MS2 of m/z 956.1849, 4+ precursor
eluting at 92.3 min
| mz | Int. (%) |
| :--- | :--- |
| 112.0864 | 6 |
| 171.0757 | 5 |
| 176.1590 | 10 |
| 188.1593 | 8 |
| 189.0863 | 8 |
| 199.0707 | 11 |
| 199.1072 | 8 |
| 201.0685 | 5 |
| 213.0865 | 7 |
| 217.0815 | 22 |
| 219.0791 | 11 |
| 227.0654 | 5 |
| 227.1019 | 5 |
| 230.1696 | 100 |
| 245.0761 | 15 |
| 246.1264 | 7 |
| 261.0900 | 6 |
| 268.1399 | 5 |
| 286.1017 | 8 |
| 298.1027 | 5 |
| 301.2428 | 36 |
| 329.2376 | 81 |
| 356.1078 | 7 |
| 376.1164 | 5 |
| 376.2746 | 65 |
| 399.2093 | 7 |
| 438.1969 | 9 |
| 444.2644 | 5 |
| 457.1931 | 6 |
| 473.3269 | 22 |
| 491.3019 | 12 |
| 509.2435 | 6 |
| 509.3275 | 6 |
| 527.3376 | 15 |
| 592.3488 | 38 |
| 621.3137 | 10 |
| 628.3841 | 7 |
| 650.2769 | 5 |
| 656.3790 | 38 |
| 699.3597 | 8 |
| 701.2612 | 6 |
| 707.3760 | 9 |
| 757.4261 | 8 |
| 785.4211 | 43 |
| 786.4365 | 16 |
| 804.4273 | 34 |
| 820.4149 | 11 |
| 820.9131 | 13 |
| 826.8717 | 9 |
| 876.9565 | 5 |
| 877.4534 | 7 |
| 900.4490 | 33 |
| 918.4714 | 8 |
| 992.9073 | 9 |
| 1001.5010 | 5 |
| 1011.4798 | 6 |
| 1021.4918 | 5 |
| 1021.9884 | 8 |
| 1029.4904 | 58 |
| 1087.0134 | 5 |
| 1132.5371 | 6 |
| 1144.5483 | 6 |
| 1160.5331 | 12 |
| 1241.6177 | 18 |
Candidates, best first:
1. [TMT6plex]-VPTEEN[Deamidated]EMSSEADMEC[Carbamidomethyl]LNQRPPENPDTDK[TMT6plex] - 99%
Mods: a TMT 6/10/11-plex tag on the N-terminus, deamidation on N6, carbamidomethylation on C16 and a TMT 6/10/11-plex tag on K29
Formula: C150[13C]8H251N39[15N]2O62S3
Monoisotopic mass: 3820.7119 Da
Cleavages seen: 19 of 28
From protein: Heat shock protein 105 kDa (HSPH1, Q92598)
Species: Homo sapiens
Measured neutral mass: 3820.710 Da
Stretches of unproven order: P2-T3, S9-D13, E15-C16, N18-Q19, P21-E23
Peak identities: 112.09 (immonium R-NH3) | 189.09 (int SE-CO) | 199.07 (int SE-H2O) | 199.11 (int PT) | 201.07 (int MS-H2O) | 213.09 (int PD) | 217.08 (int SE) | 219.08 (int MS) | 227.07 (int EN[Deamidated]-H2O) | 227.10 (int PE) | 230.17 (cleaved tag) | 245.08 (int EN[Deamidated]) | 261.09 (int EM) | 301.24 (a1) | 329.24 (b1) | 376.12 (int N[Deamidated]EM) | 376.27 (y1) | 399.21 (int NQR) | 438.20 (int PPEN) | 457.19 (int PTEE) | 491.30 (y2) | 509.33 (b3-H2O) | 527.34 (b3) | 592.35 (y3) | 621.31 (y9 2+) | 628.38 (a4) | 650.28 (int PPENPD) | 656.38 (b4) | 699.36 (y10 2+) | 701.26 (int PTEEN[Deamidated]E) | 707.38 (y4) | 757.43 (a5) | 785.42 (b5) | 804.43 (y5) | 820.41 (y12 2+) | 820.91 (y12 2+ 13C) | 876.96 (y13 2+) | 877.45 (y13 2+ 13C) | 900.45 (b6) | 918.47 (y6) | 1001.50 (a7) | 1011.48 (b7-H2O) | 1021.49 (y15 2+) | 1021.99 (y15 2+ 13C) | 1029.49 (b7) | 1087.01 (y16 2+) | 1132.54 (a8) | 1160.53 (b8) | 1241.62 (y9)

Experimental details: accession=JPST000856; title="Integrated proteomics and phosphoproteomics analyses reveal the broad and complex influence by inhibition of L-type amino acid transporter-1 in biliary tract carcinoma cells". In terms of species, the sample is from Homo sapiens. The sample: strain: KKU-213; material: biliary tract cancer cells; extract: whole proteome. The proteins had been digested by trypsin. Instrument = Q Exactive.